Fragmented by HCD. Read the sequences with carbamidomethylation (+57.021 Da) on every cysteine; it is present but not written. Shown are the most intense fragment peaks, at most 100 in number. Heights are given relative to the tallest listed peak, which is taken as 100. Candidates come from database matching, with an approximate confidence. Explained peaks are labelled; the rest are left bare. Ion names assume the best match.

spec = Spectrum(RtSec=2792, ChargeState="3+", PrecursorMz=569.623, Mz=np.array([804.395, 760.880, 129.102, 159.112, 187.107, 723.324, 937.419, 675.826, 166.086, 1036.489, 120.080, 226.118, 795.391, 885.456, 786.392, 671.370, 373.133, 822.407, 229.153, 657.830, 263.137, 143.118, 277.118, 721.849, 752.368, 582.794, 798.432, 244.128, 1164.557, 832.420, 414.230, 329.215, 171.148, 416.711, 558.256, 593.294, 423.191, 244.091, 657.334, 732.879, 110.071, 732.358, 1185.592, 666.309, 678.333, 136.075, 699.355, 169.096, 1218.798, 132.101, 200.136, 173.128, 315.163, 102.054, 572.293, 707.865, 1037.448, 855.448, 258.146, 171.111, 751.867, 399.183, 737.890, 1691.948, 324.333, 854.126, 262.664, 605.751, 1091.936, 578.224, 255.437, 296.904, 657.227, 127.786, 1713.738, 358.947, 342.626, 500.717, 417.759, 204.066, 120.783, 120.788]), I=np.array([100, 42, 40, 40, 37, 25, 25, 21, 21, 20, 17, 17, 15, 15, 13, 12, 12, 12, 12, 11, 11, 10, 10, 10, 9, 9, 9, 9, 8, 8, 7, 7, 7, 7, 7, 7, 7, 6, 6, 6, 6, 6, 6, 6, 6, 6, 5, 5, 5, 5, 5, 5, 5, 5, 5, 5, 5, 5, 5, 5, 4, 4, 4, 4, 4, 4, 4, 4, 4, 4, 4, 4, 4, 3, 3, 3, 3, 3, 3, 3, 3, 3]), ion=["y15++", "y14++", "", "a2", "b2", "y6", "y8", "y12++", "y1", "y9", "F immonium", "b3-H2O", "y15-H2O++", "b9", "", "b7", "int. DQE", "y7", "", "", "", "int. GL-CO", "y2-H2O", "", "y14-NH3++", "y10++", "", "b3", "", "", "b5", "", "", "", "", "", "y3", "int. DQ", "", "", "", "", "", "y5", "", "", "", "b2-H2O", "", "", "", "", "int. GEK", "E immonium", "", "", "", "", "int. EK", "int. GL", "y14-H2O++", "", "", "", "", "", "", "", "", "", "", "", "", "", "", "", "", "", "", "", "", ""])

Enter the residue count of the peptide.
16 amino acid residues.

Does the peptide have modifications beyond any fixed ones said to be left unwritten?
No reportable modification.

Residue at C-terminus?
It is phenylalanine (F).

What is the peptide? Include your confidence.
VSGLGEKVDVGKDQEF
Chance of being right: 99%

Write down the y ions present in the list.
y1, y3, y5, y6, y7, y8, y9, y10, y12, y14 and y15.